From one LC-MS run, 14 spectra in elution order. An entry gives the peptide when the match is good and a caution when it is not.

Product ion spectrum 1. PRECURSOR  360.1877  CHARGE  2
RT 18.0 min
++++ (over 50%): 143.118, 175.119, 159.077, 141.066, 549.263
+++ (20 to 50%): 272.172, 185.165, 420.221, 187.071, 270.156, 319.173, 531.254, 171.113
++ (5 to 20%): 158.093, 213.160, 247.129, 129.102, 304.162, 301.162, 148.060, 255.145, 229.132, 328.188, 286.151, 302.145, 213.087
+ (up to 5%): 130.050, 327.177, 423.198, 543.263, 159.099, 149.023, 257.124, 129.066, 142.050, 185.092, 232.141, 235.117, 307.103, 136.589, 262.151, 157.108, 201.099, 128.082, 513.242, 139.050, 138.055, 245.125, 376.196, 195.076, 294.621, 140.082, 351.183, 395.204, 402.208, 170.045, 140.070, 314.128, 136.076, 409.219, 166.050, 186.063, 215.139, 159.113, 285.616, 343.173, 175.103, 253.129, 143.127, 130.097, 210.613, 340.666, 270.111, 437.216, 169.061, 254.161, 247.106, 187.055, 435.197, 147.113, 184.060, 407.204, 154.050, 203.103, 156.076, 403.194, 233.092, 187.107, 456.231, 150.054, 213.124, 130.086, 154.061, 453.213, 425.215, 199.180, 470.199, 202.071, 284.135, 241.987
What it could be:
1) GLETGSR (confidence 99%)
Annotation: 141.066 int. TG-H2O | 143.118 a2+ | 157.108 y1-H2O+ | 158.093 y1-NH3+ | 159.077 int. TG | 171.113 b2+ | 175.119 y1+ | 210.613 y4++ | 245.125 y2-NH3+ | 262.151 y2+ | 301.162 y3-H2O+ | 302.145 y3-NH3+ | 319.173 y3+ | 351.183 precursor-H2O++ | 402.208 y4-H2O+ | 403.194 y4-NH3+ | 420.221 y4+ | 531.254 y5-H2O+ | 549.263 y5+

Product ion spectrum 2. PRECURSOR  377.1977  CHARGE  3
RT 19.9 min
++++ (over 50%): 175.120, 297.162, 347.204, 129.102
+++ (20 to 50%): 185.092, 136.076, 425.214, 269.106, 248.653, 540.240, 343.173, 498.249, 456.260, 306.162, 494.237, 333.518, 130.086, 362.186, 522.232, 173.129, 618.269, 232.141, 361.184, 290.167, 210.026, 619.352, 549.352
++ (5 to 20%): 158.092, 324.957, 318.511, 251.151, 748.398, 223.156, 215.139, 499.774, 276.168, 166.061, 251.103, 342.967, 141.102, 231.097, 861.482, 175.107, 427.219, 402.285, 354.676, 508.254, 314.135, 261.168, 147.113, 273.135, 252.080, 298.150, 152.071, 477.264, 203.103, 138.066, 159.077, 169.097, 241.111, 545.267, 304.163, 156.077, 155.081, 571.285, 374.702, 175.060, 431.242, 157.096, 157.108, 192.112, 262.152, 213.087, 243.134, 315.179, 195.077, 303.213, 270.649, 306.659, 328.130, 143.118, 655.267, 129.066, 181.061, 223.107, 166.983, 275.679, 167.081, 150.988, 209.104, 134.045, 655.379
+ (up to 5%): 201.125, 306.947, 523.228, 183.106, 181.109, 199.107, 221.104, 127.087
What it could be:
1) MHLESK(cam)ATR (confidence 75%)
Annotation: 157.108 y1-H2O+ | 158.092 y1-NH3+ | 175.120 y1+ | 241.111 a2+ | 269.106 b2+ | 276.168 y2+ | 333.518 y8+++ | 347.204 y3+ | 374.702 y6++ | 431.242 y7++ | 499.774 y8++ | 619.352 y5+ | 748.398 y6+ | 861.482 y7+

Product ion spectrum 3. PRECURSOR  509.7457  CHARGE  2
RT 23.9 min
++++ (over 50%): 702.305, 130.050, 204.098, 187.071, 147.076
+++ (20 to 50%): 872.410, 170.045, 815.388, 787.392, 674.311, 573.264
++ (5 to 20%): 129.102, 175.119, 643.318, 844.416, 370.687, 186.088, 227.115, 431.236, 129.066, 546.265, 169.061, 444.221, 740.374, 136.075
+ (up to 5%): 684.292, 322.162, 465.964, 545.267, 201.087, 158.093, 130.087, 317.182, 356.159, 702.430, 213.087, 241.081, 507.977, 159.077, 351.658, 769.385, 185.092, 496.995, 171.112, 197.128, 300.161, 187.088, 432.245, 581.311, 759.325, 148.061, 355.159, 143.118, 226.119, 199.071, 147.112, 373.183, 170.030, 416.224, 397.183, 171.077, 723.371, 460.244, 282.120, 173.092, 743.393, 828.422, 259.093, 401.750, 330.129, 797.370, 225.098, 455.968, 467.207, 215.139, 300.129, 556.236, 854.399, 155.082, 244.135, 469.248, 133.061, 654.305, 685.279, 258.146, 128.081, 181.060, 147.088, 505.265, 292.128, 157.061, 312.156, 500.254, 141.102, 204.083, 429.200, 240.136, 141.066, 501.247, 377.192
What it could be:
1) SREAEELGQ (confidence 99%)
Annotation: 129.066 y1-H2O+ | 130.050 y1-NH3+ | 143.118 int. LG-CO | 147.076 y1+ | 171.112 int. LG | 173.092 int. EA-CO | 186.088 y2-H2O+ | 187.071 y2-NH3+ | 201.087 int. EA | 204.098 y2+ | 227.115 b2-NH3+ | 241.081 int. EE-H2O | 259.093 int. EE | 317.182 y3+ | 330.129 int. EAE | 351.658 b6++ | 356.159 b3-NH3+ | 373.183 b3+ | 416.224 a4+ | 429.200 y4-NH3+ | 444.221 b4+ | 545.267 a5+ | 556.236 b5-NH3+ | 573.264 b5+ | 674.311 a6+ | 684.292 b6-H2O+ | 685.279 b6-NH3+ | 702.305 b6+ | 787.392 a7+ | 815.388 b7+ | 844.416 a8+ | 854.399 b8-H2O+ | 872.410 b8+

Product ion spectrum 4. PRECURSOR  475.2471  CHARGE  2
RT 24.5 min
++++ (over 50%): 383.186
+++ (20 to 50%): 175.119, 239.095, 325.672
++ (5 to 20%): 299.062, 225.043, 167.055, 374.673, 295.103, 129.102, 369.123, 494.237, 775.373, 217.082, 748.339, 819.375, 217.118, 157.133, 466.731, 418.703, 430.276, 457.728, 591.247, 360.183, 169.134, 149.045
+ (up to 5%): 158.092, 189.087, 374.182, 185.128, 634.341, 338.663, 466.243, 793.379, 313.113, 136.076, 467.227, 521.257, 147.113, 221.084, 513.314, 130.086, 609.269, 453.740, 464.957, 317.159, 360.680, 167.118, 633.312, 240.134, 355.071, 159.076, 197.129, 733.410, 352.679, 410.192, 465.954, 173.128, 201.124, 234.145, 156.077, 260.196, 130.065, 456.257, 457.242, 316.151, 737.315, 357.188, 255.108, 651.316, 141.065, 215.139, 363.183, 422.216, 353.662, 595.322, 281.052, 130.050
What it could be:
1) EGIRW(diox)TR (confidence 85%)
Annotation: 158.092 y1-NH3+ | 159.076 a2+ | 175.119 y1+ | 317.159 y4-NH3++ | 325.672 y4++ | 456.257 b4+ | 466.243 precursor-H2O++ | 466.731 precursor-NH3++ | 494.237 y3+ | 633.312 y4-NH3+ | 775.373 b6+

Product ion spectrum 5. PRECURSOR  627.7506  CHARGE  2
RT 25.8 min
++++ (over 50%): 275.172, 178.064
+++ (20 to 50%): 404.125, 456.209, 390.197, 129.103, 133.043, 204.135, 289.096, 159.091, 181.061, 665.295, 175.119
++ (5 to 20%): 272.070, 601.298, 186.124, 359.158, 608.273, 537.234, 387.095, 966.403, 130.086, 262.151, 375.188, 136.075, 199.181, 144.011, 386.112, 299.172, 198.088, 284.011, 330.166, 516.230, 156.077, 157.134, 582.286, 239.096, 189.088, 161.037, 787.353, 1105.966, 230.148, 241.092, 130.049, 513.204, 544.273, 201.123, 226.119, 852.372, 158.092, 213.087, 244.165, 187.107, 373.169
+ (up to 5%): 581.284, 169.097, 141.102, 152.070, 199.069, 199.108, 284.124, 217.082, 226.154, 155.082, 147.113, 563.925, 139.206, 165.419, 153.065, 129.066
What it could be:
1) C(cam)QDWGAM(ox)DAK(cam) (confidence 70%)
Annotation: 129.066 int. GA | 133.043 a1+ | 159.091 imm. W | 186.124 y1-H2O+ | 187.107 y1-NH3+ | 204.135 y1+ | 272.070 b2-NH3+ | 275.172 y2+ | 289.096 b2+ | 373.169 y3-NH3+ | 386.112 b3-H2O+ | 387.095 b3-NH3+ | 390.197 y3+ | 404.125 b3+ | 537.234 y4+ | 544.273 y5-CH4SO+ | 601.298 y6-CH4SO+ | 608.273 y5+ | 665.295 y6+ | 966.403 y8+

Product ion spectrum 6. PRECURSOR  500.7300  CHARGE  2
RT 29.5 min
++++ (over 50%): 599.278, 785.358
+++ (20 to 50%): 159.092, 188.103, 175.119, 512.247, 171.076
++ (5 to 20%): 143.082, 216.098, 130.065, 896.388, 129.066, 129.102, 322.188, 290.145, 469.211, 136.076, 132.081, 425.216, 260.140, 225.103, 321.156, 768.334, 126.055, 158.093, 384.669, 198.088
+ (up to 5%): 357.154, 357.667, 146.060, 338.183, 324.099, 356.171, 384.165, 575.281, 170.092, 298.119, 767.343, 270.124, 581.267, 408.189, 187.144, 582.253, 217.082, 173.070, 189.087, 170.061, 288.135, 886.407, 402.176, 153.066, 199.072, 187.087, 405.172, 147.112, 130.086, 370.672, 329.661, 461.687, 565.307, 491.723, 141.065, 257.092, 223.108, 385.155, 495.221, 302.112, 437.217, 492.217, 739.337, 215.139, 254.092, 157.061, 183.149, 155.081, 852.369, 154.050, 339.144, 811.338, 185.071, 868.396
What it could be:
1) NTWSSSYR (confidence 99%)
Annotation: 136.076 imm. Y | 158.093 y1-NH3+ | 159.092 imm. W | 175.119 y1+ | 188.103 a2+ | 198.088 b2-H2O+ | 199.072 b2-NH3+ | 216.098 b2+ | 260.140 int. TW-CO | 270.124 int. TW-H2O | 288.135 int. TW | 321.156 y2-NH3+ | 338.183 y2+ | 384.165 b3-H2O+ | 384.669 y6-NH3++ | 385.155 b3-NH3+ | 402.176 b3+ | 408.189 y3-NH3+ | 425.216 y3+ | 491.723 precursor-H2O++ | 492.217 precursor-NH3++ | 495.221 y4-NH3+ | 512.247 y4+ | 581.267 y5-H2O+ | 582.253 y5-NH3+ | 599.278 y5+ | 767.343 y6-H2O+ | 768.334 y6-NH3+ | 785.358 y6+ | 868.396 y7-H2O+ | 886.407 y7+

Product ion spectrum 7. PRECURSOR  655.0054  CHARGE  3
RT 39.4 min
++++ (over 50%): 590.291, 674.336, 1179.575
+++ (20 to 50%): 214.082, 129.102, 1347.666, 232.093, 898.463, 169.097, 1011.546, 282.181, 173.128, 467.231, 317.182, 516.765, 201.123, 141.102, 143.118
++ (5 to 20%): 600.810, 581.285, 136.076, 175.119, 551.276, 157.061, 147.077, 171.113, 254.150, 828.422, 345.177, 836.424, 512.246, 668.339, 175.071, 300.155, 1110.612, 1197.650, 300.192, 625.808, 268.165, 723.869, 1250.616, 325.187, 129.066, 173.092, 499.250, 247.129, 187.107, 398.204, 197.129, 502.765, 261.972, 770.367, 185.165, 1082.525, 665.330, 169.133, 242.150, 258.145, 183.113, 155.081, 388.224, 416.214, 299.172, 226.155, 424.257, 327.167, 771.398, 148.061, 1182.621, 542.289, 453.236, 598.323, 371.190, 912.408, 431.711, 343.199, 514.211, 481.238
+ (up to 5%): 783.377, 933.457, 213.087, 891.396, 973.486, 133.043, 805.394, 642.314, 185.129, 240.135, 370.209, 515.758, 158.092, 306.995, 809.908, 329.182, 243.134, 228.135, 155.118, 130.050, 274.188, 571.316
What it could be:
1) SSGLATVPAPGLERDHGAVE (confidence 99%)
Annotation: 129.066 int. GA | 130.050 y1-H2O+ | 141.102 int. PA-CO | 143.118 int. GL-CO | 147.077 a2+ | 148.061 y1+ | 155.081 int. PG | 157.061 b2-H2O+ | 169.097 int. PA | 169.133 int. VP-CO | 171.113 int. GL | 173.092 int. AT | 173.128 int. TV-CO | 175.071 b2+ | 183.113 int. TV-H2O | 185.129 int. LA | 197.129 int. VP | 201.123 int. TV | 214.082 b3-H2O+ | 228.135 int. GAV | 232.093 b3+ | 240.135 int. SGL-H2O | 242.150 int. GLA | 243.134 int. LE | 247.129 y2+ | 258.145 int. SGL | 268.165 int. VPA | 300.155 y3-H2O+ | 317.182 a4+ | 327.167 b4-H2O+ | 329.182 int. SGLA | 343.199 int. GLAT | 345.177 b4+ | 398.204 b5-H2O+ | 416.214 b5+ | 499.250 b6-H2O+ | 512.246 y5+ | 581.285 y11-H2O++ | 590.291 y11++ | 598.323 b7-H2O+ | 625.808 y12++ | 665.330 y13-H2O++ | 668.339 int. PGLERD | 674.336 y13++ | 723.869 y14++ | 783.377 y7+ | 809.908 y16++ | 912.408 y8+ | 1082.525 y10+ | 1179.575 y11+ | 1250.616 y12+ | 1347.666 y13+

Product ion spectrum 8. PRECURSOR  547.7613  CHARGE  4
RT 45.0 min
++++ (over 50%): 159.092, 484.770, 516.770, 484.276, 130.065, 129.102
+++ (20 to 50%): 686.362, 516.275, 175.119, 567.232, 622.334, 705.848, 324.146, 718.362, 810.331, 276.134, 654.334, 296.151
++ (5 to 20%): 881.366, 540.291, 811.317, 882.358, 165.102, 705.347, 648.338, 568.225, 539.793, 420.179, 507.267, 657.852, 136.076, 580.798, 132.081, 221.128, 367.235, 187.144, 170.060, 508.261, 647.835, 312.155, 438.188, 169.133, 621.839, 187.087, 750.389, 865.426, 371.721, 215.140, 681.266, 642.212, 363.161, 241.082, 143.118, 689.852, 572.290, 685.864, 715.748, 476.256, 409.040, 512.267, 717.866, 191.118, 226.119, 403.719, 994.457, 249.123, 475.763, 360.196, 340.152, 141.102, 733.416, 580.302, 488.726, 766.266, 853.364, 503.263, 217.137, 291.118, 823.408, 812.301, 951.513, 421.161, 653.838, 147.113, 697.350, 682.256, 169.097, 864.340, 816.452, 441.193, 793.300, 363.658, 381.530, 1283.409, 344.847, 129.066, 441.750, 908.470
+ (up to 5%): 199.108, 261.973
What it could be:
1) HWNEWGAFQ(deam)PQM(ox)QSLRR (confidence 55%)
2) HWNEWGAFQPQ(deam)M(ox)QSLRR (confidence 35%)
Annotation (first sequence): 159.092 imm. W | 175.119 y1+ | 276.134 int. GAF | 296.151 a2+ | 324.146 b2+ | 371.721 y6-CH4SO++ | 403.719 y6++ | 420.179 b3-H2O+ | 421.161 b3-NH3+ | 438.188 b3+ | 441.193 b7++ | 484.276 y8-CH4SO++ | 507.267 y8-H2O++ | 516.275 y8++ | 567.232 b4+ | 572.290 y9-NH3++ | 580.798 y9++ | 622.334 y10-CH4SO++ | 654.334 y10++ | 657.852 y11-CH4SO++ | 686.362 y12-CH4SO++ | 689.852 y11++ | 718.362 y12++ | 793.300 b6-NH3+ | 810.331 b6+ | 864.340 b7-NH3+ | 881.366 b7+

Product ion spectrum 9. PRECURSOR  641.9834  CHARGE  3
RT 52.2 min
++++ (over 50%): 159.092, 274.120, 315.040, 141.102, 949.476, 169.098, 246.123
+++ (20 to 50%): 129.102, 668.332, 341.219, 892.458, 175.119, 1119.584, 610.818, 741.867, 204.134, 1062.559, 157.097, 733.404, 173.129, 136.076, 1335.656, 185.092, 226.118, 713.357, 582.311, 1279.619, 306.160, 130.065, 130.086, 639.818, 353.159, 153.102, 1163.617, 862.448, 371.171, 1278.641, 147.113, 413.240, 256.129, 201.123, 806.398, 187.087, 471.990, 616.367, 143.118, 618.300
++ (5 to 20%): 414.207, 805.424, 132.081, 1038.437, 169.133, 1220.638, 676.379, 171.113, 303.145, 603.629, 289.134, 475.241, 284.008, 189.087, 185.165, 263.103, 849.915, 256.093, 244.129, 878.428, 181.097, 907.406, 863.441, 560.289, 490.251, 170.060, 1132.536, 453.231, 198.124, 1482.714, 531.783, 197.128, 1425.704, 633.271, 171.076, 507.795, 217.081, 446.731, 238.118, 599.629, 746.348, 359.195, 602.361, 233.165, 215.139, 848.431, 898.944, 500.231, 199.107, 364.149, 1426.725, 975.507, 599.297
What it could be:
1) APSWFDTGLSEMRLE(cam)K (confidence 70%)
Annotation: 129.102 y1-H2O+ | 130.086 y1-NH3+ | 141.102 a2+ | 147.113 y1+ | 159.092 imm. W | 169.098 b2+ | 238.118 b3-H2O+ | 256.129 b3+ | 353.159 int. PSW-H2O | 359.195 int. TGLS | 364.149 int. FDT | 371.171 int. PSW | 475.241 y7++ | 531.783 y8++ | 560.289 y9++ | 602.361 y4+ | 610.818 y10++ | 618.300 y15+++ | 633.271 int. PSWFD | 668.332 y11++ | 733.404 y5+ | 741.867 y12++ | 862.448 y6+ | 878.428 y14++ | 949.476 y7+ | 1062.559 y8+ | 1119.584 y9+ | 1220.638 y10+ | 1335.656 y11+ | 1482.714 y12+

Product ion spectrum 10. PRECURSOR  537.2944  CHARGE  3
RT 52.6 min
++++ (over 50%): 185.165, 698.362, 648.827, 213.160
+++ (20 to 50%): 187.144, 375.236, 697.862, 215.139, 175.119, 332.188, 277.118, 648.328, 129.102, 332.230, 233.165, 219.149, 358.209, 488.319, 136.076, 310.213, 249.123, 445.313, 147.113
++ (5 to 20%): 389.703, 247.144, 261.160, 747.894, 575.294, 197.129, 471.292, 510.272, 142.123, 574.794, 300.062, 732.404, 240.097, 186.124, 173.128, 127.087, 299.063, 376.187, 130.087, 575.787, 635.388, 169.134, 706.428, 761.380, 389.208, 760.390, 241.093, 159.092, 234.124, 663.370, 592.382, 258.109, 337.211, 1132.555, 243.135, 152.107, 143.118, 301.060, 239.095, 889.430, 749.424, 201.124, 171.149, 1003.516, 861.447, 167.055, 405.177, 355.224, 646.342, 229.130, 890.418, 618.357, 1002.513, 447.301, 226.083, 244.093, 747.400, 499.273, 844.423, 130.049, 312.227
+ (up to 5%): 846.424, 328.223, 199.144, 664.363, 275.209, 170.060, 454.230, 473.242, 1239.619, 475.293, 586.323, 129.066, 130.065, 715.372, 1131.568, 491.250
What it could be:
1) LTIFEQENFLGK(carb)K (confidence 90%)
Annotation: 129.102 y1-H2O+ | 130.087 y1-NH3+ | 147.113 y1+ | 187.144 a2+ | 197.129 b2-H2O+ | 215.139 b2+ | 310.213 b3-H2O+ | 328.223 b3+ | 358.209 y3-NH3+ | 375.236 y3+ | 405.177 int. FEQ | 471.292 y4-NH3+ | 475.293 b4+ | 488.319 y4+ | 491.250 int. TIFE | 586.323 b5-H2O+ | 618.357 y5-NH3+ | 635.388 y5+ | 698.362 y11++ | 715.372 b6-NH3+ | 732.404 b6+ | 749.424 y6+ | 844.423 b7-NH3+ | 861.447 b7+

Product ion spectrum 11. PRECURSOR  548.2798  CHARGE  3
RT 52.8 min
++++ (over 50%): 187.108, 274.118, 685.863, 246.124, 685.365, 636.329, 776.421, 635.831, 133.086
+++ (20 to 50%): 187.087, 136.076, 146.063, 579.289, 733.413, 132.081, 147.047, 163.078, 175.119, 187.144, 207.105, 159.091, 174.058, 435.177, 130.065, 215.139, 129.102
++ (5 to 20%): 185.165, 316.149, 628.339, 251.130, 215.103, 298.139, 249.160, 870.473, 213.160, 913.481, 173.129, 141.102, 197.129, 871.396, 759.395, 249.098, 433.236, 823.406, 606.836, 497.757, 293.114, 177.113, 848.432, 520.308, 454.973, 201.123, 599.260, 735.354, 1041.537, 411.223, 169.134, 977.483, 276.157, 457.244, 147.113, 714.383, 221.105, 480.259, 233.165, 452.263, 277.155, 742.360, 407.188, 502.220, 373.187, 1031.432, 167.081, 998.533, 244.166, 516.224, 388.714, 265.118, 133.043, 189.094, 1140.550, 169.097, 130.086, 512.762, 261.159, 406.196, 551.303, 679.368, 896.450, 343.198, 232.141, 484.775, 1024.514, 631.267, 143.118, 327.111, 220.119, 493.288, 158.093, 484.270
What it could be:
1) SWVLYELSNYRGR (confidence 90%)
Annotation: 136.076 imm. Y | 158.093 y1-NH3+ | 159.091 imm. W | 175.119 y1+ | 232.141 y2+ | 246.124 a2+ | 274.118 b2+ | 276.157 y4++ | 373.187 b3+ | 406.196 int. LYE | 433.236 y7++ | 457.244 y11+++ | 497.757 y8++ | 551.303 y4+ | 579.289 y9++ | 635.831 y10++ | 636.329 y10++ isotope | 685.365 y11++ | 685.863 y11++ isotope | 735.354 y6-NH3+ | 848.432 y7-NH3+ | 977.483 y8-NH3+ | 1140.550 y9-NH3+

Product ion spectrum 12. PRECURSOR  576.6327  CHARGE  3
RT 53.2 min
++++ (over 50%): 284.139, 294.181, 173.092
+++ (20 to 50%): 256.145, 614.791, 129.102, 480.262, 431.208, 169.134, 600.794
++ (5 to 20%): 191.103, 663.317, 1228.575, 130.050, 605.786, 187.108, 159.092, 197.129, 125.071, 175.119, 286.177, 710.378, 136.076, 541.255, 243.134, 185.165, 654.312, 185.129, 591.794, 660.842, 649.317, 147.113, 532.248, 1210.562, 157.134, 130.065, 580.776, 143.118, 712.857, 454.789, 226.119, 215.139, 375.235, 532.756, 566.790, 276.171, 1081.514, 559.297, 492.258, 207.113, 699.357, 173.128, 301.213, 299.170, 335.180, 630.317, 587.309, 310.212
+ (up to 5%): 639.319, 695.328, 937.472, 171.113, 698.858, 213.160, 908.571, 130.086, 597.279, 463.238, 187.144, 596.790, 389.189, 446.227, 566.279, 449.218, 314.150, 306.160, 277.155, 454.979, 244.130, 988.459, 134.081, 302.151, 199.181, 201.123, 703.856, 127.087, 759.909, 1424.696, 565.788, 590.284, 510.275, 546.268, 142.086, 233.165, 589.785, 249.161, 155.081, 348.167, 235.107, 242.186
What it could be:
1) DKQWHLEGSFPVLAT (confidence 98%)
Annotation: 159.092 imm. W | 173.092 y2-H2O+ | 191.103 y2+ | 226.119 b2-H2O+ | 244.130 b2+ | 286.177 y3-H2O+ | 310.212 int. PVL | 348.167 b5++ | 532.248 b9-H2O++ | 541.255 b9++ | 605.786 b10-H2O++ | 614.791 b10++ | 654.312 b11-H2O++ | 663.317 b11++ | 695.328 b5+ | 712.857 b12++ | 1081.514 b9+ | 1210.562 b10-H2O+ | 1228.575 b10+ | 1424.696 b12+

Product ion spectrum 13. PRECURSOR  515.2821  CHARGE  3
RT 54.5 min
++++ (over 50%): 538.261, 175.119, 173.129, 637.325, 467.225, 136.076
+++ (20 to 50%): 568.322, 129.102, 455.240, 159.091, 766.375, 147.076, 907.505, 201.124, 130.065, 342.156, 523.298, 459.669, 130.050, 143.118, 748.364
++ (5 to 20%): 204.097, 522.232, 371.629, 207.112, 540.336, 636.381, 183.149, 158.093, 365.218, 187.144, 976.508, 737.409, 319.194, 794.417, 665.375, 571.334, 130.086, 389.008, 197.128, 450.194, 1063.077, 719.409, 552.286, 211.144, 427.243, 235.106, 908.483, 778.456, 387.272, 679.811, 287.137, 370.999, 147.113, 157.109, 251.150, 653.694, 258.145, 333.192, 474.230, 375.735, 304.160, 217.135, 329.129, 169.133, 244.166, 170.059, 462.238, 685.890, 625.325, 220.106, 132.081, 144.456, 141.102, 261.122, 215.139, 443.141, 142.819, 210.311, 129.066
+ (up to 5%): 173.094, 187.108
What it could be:
1) LGFHLPLEVAYQ(deam)R (confidence 99%)
Annotation: 136.076 imm. Y | 143.118 a2+ | 157.109 y1-H2O+ | 158.093 y1-NH3+ | 175.119 y1+ | 183.149 int. LP-CO | 207.112 int. AY-CO | 211.144 int. LP | 235.106 int. AY | 251.150 int. HL | 261.122 y4-NH3++ | 287.137 y2-NH3+ | 304.160 y2+ | 333.192 b6++ | 342.156 int. GFH | 427.243 a4+ | 450.194 y3-NH3+ | 455.240 b4+ | 467.225 y3+ | 538.261 y4+ | 568.322 b5+ | 637.325 y5+ | 665.375 b6+ | 748.364 y6-H2O+ | 766.375 y6+ | 778.456 b7+ | 907.505 b8+ | 976.508 y8+

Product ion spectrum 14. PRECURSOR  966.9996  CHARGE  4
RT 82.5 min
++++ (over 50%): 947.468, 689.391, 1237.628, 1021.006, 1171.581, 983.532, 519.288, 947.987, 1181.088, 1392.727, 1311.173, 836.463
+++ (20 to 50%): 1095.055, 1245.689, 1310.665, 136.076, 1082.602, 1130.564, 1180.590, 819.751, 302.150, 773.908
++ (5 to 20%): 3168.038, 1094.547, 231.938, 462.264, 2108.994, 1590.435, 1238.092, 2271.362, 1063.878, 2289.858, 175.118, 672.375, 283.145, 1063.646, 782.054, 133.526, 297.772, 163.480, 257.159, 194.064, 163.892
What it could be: none found

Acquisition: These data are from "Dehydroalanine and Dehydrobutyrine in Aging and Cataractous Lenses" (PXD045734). Organism of origin: Homo sapiens. The sample: material: lens fiber cells; extract: urea-insoluble fraction; lens region: cortex. Protein cleavage by trypsin. The instrument in this experiment was Q Exactive; ions were fragmented by HCD.